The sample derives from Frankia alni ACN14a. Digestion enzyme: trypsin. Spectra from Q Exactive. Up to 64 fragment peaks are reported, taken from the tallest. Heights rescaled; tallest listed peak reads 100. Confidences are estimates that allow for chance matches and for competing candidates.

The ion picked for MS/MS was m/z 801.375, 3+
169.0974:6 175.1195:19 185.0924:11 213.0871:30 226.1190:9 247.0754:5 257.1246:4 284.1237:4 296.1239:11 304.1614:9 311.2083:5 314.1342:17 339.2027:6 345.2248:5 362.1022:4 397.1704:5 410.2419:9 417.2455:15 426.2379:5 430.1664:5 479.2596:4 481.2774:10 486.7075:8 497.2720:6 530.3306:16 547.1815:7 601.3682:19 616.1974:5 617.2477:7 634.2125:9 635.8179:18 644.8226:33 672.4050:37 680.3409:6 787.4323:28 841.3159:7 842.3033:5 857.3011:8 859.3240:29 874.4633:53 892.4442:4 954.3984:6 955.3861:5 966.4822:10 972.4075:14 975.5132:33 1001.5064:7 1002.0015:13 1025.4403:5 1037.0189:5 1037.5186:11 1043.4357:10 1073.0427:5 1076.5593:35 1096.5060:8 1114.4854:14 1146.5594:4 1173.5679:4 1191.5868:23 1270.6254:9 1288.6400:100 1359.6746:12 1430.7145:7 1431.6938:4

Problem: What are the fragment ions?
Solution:
ion	m/z
internal PA	169.0974
y1	175.1195
internal SP	185.0924
internal PD	213.0871
internal PAG	226.1190
b2	247.0754
internal APD	284.1237
internal PDT-H2O	296.1239
y2	304.1614
internal PDT	314.1342
internal PAGL	339.2027
b3	362.1022
internal PAGLA	410.2419
y3	417.2455
internal PAGLAA	481.2774
y4	530.3306
b5	547.1815
y5	601.3682
b6	634.2125
y12-H2O²⁺	635.8179
y12²⁺	644.8226
y6	672.4050
y13²⁺	680.3409
y7	787.4323
b9-H2O	841.3159
b9-NH3	842.3033
b9	859.3240
y8	874.4633
b10-H2O	954.3984
b10-NH3	955.3861
b10	972.4075
y9	975.5132
b11-H2O	1025.4403
y10	1076.5593
b12	1114.4854
y11-H2O	1173.5679
y11	1191.5868
y12-H2O	1270.6254
y12	1288.6400
y13	1359.6746
y14	1430.7145

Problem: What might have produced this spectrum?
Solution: MDDGQSPAGLAAPDTTSDAALLER - 0.99

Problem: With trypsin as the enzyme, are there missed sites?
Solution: Count: 0.

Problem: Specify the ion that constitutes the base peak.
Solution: The signal at m/z 1288.6400 is annotated y12: the last 12 residues (PDTTSDAALLER), charge 1+.